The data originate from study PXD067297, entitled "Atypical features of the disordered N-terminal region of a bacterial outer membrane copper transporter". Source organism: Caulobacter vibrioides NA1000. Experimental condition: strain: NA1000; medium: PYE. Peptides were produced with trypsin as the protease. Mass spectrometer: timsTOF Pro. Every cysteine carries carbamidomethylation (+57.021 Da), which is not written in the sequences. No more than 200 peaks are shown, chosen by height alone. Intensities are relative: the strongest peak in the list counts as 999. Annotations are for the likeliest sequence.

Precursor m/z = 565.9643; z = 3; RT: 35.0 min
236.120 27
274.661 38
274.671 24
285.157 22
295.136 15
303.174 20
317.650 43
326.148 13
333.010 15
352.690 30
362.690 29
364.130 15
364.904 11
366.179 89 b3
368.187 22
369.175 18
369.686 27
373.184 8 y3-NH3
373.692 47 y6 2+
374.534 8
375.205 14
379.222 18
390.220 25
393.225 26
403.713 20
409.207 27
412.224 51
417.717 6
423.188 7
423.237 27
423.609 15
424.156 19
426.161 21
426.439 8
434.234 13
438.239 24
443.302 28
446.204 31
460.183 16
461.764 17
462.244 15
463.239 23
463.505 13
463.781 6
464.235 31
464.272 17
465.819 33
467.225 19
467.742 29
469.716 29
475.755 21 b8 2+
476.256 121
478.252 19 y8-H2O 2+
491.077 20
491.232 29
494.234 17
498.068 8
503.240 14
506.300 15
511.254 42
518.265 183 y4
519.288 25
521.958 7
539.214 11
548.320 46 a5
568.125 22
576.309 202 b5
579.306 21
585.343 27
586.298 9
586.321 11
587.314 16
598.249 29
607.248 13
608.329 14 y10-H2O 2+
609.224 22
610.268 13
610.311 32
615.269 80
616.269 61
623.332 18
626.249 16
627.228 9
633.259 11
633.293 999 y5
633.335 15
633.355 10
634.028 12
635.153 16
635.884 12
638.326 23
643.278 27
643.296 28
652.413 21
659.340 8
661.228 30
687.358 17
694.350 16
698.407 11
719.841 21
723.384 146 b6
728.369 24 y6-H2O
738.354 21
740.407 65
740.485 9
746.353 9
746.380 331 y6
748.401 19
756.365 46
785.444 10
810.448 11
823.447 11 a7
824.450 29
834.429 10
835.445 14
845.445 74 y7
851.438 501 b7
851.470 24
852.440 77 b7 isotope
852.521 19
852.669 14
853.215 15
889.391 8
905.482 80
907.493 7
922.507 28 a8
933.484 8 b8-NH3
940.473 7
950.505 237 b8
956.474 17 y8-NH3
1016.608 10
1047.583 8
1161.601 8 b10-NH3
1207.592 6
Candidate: LDHPIFQVIDQQSR
Estimated confidence: confident, 99%
Mods: none
Elemental formula: C75H118N22O23
Theoretical neutral mass: 1694.8740 Da
Explained intensity: 56%
Bond coverage: 7 of 13
Species: Caulobacter vibrioides
Neutral mass: 1694.871 Da
Specificity: one end was not made by the enzyme